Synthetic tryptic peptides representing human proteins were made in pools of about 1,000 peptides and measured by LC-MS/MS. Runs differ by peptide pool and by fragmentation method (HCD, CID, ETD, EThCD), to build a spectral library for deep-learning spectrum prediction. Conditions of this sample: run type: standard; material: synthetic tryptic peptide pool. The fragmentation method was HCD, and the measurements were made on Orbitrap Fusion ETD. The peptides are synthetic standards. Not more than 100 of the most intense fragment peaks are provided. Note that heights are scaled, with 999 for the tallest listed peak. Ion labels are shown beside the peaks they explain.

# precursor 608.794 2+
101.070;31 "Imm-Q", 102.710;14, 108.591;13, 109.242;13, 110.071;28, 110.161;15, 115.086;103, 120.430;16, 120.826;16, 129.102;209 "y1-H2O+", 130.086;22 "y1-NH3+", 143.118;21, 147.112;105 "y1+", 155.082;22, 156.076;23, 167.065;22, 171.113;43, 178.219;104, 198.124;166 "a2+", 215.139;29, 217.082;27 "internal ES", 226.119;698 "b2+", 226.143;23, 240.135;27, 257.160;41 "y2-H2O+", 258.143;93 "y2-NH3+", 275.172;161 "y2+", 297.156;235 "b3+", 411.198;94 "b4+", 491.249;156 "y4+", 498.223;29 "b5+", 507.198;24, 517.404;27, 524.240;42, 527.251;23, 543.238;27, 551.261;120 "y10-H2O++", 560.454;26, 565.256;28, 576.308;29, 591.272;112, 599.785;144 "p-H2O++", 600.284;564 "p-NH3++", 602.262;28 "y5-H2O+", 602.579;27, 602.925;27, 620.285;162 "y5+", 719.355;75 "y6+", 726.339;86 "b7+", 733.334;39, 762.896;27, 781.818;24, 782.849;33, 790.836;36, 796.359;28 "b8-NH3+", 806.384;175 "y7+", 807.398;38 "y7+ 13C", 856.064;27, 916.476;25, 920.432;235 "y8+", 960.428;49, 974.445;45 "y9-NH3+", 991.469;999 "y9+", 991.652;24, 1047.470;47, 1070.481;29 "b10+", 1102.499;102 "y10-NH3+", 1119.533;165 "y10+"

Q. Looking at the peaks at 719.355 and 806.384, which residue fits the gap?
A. Spacing 87.029 -> serine (S), residue mass 87.032.

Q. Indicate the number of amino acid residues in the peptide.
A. It contains 11 residues.

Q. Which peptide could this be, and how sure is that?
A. PQANSVESEQK - confident